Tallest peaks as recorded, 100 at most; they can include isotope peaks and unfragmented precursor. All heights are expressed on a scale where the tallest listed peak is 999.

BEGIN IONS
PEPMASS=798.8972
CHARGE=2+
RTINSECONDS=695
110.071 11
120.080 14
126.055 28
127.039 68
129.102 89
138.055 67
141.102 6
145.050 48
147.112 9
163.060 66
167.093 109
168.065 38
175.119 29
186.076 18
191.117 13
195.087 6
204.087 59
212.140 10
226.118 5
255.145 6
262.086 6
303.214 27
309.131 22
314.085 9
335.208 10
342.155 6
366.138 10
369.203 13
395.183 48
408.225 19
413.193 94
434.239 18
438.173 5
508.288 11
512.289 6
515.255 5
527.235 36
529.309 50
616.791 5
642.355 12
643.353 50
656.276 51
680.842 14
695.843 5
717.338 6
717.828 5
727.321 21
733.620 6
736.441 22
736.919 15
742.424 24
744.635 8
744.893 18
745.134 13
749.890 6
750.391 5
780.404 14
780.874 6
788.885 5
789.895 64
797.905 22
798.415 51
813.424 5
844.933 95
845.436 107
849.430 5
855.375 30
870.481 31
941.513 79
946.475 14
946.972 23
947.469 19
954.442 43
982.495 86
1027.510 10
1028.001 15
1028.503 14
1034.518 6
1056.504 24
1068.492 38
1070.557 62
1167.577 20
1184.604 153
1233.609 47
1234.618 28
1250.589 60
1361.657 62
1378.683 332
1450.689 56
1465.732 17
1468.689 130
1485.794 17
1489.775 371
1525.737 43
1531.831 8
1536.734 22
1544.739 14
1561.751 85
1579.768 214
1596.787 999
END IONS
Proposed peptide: AFH(+57.02)NEAQVNPERK
Est. probability: 0.90
Modified residues: carbamidomethylation on H3 | Molecular formula: C68H105N23O22 | Mass error: -0.4 ppm | Intensity explained: 52% | Cleavages seen: 11 of 12 | From protein: T-complex protein 1 subunit alpha (TCP1, P17987) | Protein positions: 469-481 | Neutral mass: 1595.780 Da | Order not shown by the fragments: P10-E11
Ion assignments:
* 110.071 = imm H
* 120.080 = imm F
* 129.102 = y1-18
* 147.112 = y1
* 191.117 = a2
* 303.214 = y2
* 395.183 = b3-18
* 413.193 = b3
* 438.173 = internal-H(+57.02)NE
* 512.289 = y4-17
* 527.235 = b4
* 529.309 = y4
* 643.353 = y5
* 656.276 = b5
* 680.842 = y11-18^2
* 717.338 = b12-17^2
* 727.321 = b6
* 742.424 = y6
* 789.895 = precursor-18^2
* 855.375 = b7
* 870.481 = y7
* 941.513 = y8
* 954.442 = b8
* 1068.492 = b9
* 1070.557 = y9
* 1167.577 = y10-17
* 1184.604 = y10
* 1361.657 = y11-17
* 1378.683 = y11
* 1450.689 = b12
* 1525.737 = y12
* 1596.787 = precursor

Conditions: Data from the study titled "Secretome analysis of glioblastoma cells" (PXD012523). Sample origin: Homo sapiens. Conditions of this sample: strain: LN308 glioblastoma cell line; material: conditioned medium (secretome); medium: serum-free DMEM; extract: ethanol-precipitated proteins, tryptic digest. Cleaved with trypsin. The measurements were made on Q Exactive.